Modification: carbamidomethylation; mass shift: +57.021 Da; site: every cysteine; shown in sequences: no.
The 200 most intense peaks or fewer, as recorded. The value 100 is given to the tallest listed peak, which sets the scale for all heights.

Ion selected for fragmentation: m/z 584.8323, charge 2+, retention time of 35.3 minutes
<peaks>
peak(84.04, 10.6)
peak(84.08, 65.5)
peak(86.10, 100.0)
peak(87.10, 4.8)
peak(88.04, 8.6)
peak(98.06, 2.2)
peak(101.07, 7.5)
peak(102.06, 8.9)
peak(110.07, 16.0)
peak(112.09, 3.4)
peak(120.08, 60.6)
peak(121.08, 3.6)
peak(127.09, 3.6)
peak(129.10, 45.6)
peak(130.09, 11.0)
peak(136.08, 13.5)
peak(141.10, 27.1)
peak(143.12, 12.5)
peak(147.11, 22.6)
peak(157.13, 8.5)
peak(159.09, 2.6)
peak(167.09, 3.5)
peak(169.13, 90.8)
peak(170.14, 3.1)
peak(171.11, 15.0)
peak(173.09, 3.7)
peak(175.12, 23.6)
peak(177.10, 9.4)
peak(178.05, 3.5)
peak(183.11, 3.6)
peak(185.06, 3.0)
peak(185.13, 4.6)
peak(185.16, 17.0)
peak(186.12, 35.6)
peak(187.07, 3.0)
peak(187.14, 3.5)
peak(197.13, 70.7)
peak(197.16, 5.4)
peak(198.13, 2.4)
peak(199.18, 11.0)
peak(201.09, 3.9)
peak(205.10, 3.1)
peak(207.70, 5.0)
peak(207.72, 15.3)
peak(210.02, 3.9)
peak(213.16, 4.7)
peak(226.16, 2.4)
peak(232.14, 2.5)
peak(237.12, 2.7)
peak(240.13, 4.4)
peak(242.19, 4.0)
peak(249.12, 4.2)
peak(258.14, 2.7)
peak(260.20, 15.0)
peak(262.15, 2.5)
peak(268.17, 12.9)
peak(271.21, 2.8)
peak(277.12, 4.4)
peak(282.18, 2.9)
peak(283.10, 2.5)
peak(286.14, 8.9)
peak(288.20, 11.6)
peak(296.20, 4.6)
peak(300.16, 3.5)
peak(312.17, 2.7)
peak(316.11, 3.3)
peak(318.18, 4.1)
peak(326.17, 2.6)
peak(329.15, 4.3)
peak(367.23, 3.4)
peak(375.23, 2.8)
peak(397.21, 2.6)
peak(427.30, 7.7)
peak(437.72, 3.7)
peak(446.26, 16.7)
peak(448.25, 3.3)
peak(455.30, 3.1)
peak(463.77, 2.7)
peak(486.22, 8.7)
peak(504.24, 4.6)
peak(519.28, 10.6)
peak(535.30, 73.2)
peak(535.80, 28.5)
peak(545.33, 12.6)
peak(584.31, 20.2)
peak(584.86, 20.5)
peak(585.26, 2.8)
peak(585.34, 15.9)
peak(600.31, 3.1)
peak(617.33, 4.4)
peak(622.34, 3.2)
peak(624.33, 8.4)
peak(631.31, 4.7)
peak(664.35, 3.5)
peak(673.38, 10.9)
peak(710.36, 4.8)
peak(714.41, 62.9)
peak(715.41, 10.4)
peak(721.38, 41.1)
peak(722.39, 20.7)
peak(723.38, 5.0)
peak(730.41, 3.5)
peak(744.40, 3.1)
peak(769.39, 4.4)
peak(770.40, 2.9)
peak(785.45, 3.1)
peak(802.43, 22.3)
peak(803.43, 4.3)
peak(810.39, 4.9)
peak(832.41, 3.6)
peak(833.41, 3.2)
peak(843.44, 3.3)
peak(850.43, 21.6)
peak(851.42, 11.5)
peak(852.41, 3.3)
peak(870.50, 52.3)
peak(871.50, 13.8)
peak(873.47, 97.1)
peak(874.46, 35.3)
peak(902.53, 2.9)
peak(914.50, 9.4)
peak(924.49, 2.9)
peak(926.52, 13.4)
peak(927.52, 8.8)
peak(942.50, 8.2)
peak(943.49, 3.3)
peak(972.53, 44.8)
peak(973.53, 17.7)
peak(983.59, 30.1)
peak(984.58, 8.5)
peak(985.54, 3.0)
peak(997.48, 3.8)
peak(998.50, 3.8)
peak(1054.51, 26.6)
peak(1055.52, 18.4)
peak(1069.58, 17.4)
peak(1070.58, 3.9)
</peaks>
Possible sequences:
* VPVAEQVGELK [almost certain]
Elemental formula: C52H89N13O17 | Calculated mass: 1167.6499 Da | Precursor error: +0.1 ppm | Source protein: Oxidoreductase (RAM_34040, A0A9R0UBX3) | Taxon: Amycolatopsis mediterranei | Stretches of unproven order: G8-E9
Ion assignments: 147.11 is y1 | 260.20 is y2 | 446.26 is y4 | 545.33 is y5 | 673.38 is y6 | 802.43 is y7 | 873.47 is y8 | 972.53 is y9 | 1069.58 is y10 | 535.30 is y10^2 | 197.13 is b2 | 296.20 is b3 | 367.23 is b4 | 624.33 is b6 | 129.10 is y1-H2O | 130.09 is y1-NH3 | 242.19 is y2-H2O | 169.13 is a2 | 173.09 is int. AE-CO | 187.07 is int. GE | 201.09 is int. AE | 268.17 is int. PVA | 286.14 is int. VGE | 300.16 is int. VAE | 329.15 is int. AEQ | 397.21 is int. PVAE | 84.04 is E-H2O immonium | 84.08 is K-NH3 immonium | 86.10 is L/I immonium | 101.07 is Q immonium | 102.06 is E immonium | 87.10 is L/I immonium iso1 | 170.14 is a2 iso1 | 198.13 is b2 iso1 | 535.80 is y10^2 iso1 | 803.43 is y7 iso1 | 973.53 is y9 iso1 | 1070.58 is y10 iso1
Likely also present: IGFEGSTTISR/2 at m/z 584.30, with 171.11 is b2 | 175.12 is y1 | 262.15 is y2 | 318.18 is b3 | 375.23 is y3 | 504.24 is b5 | 721.38 is y7 | 850.43 is y8 | 1054.51 is y10

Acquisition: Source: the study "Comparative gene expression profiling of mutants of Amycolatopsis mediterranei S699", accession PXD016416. Organism: Amycolatopsis mediterranei S699. Cleaved with trypsin. MS used: Q Exactive.